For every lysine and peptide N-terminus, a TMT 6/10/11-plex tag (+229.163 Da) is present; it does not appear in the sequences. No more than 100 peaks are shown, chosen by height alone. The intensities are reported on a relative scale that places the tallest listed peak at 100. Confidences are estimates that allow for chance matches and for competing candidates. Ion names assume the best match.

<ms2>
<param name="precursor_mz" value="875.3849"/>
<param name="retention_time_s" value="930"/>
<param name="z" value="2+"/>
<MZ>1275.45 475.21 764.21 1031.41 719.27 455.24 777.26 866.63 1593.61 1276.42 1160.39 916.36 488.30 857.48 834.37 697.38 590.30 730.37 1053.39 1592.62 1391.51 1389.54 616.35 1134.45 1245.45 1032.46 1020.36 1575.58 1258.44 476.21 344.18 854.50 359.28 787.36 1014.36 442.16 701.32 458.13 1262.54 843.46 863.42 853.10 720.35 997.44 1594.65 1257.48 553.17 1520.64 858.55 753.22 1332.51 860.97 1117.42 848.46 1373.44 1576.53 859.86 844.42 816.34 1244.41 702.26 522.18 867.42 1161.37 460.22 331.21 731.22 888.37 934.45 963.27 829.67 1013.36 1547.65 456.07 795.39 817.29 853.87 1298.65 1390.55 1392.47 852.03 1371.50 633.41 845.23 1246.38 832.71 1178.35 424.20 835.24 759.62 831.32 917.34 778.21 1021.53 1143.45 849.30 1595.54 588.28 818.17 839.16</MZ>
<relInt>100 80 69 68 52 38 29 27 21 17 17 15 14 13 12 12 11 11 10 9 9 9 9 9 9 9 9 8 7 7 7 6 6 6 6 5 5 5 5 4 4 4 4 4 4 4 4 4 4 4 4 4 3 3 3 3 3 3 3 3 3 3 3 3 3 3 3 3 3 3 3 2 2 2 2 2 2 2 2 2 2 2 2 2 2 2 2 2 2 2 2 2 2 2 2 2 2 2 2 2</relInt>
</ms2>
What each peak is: y4 475.21, y5 590.30, y6 719.27, y7 834.37, y8 963.27, y9 1020.36, y10 1134.45, y11 1262.54, y12 1391.51, b1 359.28, b2 488.30, b3 616.35, b4 730.37, b5 787.36, b6 916.36, b7 1031.41, b8 1160.39, b9 1275.45, b10 1332.51, b11 1389.54, b12 1575.58, y2-NH3 344.18, y4-NH3 458.13, y6-H2O 701.32, y7-H2O 816.34, y10-NH3 1117.42, y11-H2O 1244.41, y11-NH3 1245.45, y12-H2O 1373.44, b7-H2O 1013.36, b7-NH3 1014.36, b8-NH3 1143.45, b9-H2O 1257.48, b9-NH3 1258.44, b11-H2O 1371.50, a1 331.21, a2 460.22, a3 588.28, a6 888.37, a12 1547.65, parent-H2O²⁺ 866.63, y4 iso1 476.21, y6 iso1 720.35, b4 iso1 731.22, y7 iso1 835.24, b6 iso1 917.34, y9 iso1 1021.53, b7 iso1 1032.46, b8 iso1 1161.37, y11-NH3 iso1 1246.38, b9 iso1 1276.42, b11 iso1 1390.55, y12 iso1 1392.47, b12 iso1 1576.53
Assignment: EEQNGEDEDGGWR
Reliability: high
Formula: C68[13C]4H105N20[15N]O30; Precursor error: +6.4 ppm; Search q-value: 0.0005; Protein match: GRB10-interacting GYF protein 2 (GIGYF2, Q6Y7W6); Location: 209-221; Protein's organism: Homo sapiens; Precursor neutral mass: 1748.755 Da; Order not fixed by the main ion series: none

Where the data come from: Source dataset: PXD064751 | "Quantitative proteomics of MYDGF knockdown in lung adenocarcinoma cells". Biological source: Homo sapiens. Protein in TEABC, TCEP reduction, MMTS alkylation, trypsin digestion, TMT 6-plex labelling and pooling; SCX fractionation then nano reversed-phase C18 LC-MS/MS on an Orbitrap Fusion Lumos. enzyme=trypsin. MS instrument: Orbitrap Fusion Lumos | fragmentation: CID. Fragment m/z values are accurate only to about 0.5.